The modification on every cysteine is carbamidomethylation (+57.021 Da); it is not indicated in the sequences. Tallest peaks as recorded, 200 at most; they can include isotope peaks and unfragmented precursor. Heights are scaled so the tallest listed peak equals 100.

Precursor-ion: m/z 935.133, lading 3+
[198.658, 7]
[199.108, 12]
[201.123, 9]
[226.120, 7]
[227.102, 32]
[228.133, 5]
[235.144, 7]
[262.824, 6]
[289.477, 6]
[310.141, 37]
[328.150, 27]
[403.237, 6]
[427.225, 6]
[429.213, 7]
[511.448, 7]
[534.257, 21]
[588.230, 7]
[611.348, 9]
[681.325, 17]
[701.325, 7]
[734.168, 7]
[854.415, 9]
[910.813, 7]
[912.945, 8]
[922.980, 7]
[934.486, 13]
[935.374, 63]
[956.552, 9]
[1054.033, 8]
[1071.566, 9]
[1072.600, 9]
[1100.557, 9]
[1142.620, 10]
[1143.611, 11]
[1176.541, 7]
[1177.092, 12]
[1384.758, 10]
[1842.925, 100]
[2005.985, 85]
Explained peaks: 611.35 -> y5 | 956.55 -> y8 +FVV | 1071.57 -> y9 +D | 1142.62 -> y10 +A | 1384.76 -> y12 +EL | 1842.93 -> y16 | 2005.99 -> y17 +Y | 1177.09 -> y20++ +TFV | 534.26 -> b5-H2O | 681.33 -> b6-H2O | 199.11 -> int PT | 227.10 -> int PE | 310.14 -> int PET-H2O | 328.15 -> int PET | 588.23 -> int PTMEE
Peptide matches:
* (pyro)-QLPETFVYPTMEELADFVVHEVVK - 0.90
Modifications: cyclisation to pyroglutamate on the N-terminus
Chemical formula: C131H195N27O39S
Monoisotopic mass: 2802.3826 Da
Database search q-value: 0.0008
Neutral mass: 2802.377 Da
Order not shown by the fragments: Q1-E4, T5-V7, P9-E12, E13-L14, F17-V19, H20-K24

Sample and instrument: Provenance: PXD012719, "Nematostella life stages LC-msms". Sample organism: Nematostella vectensis. Proteolytic enzyme: trypsin. The instrument used was Q Exactive. Fragment m/z values are singly charged equivalents where a charge could be assigned, and as recorded otherwise.